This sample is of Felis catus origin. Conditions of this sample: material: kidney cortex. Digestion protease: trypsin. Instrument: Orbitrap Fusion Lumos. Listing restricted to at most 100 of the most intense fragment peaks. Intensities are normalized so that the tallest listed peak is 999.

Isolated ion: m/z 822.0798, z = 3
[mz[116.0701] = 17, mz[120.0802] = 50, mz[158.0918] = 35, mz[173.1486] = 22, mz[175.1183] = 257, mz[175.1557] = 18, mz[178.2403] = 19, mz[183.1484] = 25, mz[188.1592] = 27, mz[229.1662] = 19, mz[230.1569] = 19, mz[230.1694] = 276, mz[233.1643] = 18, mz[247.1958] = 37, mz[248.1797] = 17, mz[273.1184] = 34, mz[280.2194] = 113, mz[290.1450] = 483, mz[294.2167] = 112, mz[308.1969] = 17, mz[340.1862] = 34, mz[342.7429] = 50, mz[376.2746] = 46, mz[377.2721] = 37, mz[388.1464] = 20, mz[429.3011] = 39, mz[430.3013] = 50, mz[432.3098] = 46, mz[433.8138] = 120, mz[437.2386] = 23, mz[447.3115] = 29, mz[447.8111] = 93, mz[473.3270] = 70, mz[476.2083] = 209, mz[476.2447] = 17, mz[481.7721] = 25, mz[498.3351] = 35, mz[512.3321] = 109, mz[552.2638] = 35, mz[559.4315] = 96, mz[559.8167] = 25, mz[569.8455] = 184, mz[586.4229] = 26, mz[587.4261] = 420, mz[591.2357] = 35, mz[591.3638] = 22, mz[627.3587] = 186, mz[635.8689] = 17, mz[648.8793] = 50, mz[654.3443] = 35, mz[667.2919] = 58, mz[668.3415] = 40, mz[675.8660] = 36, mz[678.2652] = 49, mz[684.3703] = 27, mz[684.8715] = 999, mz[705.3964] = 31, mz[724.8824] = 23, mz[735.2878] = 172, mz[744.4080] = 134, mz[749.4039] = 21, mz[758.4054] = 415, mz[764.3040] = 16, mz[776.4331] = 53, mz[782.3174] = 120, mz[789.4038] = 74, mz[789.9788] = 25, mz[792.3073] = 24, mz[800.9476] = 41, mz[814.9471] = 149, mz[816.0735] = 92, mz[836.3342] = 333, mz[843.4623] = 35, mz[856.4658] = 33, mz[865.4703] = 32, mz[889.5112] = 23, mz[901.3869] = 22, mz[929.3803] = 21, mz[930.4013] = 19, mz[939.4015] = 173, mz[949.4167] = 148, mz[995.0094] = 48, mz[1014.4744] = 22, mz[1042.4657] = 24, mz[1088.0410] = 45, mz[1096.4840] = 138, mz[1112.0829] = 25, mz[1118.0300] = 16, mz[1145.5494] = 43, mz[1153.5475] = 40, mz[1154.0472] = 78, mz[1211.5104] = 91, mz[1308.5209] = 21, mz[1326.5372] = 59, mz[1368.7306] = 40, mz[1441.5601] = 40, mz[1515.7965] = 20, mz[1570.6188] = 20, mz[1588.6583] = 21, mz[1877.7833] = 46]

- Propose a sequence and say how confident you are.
  [TMT6plex]-K[TMT6plex]PPLEDDDFLTGSDADDR (almost certain, 99%)

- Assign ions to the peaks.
  y1 (175.1183); y2 (290.1450); y4 (476.2083); y5 (591.2357); y6 (678.2652); y7 (735.2878); y8 (836.3342); y9 (949.4167); y10 (1096.4840); y11 (1211.5104); y12 (1326.5372); y13 (1441.5601); y14 (1570.6188); y17 (1877.7833); y17²⁺ (939.4015); b1 (587.4261); b1²⁺ (294.2167); b2²⁺ (342.7429); b4²⁺ (447.8111); b5²⁺ (512.3321); b6²⁺ (569.8455); b7²⁺ (627.3587); b8 (1368.7306); b8²⁺ (684.8715); b9 (1515.7965); b9²⁺ (758.4054); b10²⁺ (814.9471); b11²⁺ (865.4703); b14²⁺ (995.0094); b16²⁺ (1088.0410); b17²⁺ (1145.5494); y1-NH3 (158.0918); y2-NH3 (273.1184); y3-NH3 (388.1464); y12-H2O (1308.5209); y17-H2O²⁺ (930.4013); b8-H2O²⁺ (675.8660); b9-H2O²⁺ (749.4039); b11-H2O²⁺ (856.4658); a1 (559.4315); parent-H2O³⁺ (816.0735); PPL internal (308.1969); PLE internal (340.1862); PPLE internal (437.2386); PPLED internal (552.2638); PPLEDD internal (667.2919); F immonium (120.0802); cleaved tag (230.1694)

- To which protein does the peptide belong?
  Aspartate beta-hydroxylase (ASPH, A0ABI7WJA8), residues 205 to 222.

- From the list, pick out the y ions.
  y1, y2, y4, y5, y6, y7, y8, y9, y10, y11, y12, y13, y14 and y17.

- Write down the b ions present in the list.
  b1, b2, b4, b5, b6, b7, b8, b9, b10, b11, b14, b16 and b17.

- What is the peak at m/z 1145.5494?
  m/z 1145.5494 = b17²⁺; the first 17 residues (KPPLEDDDFLTGSDADD), charge 2+.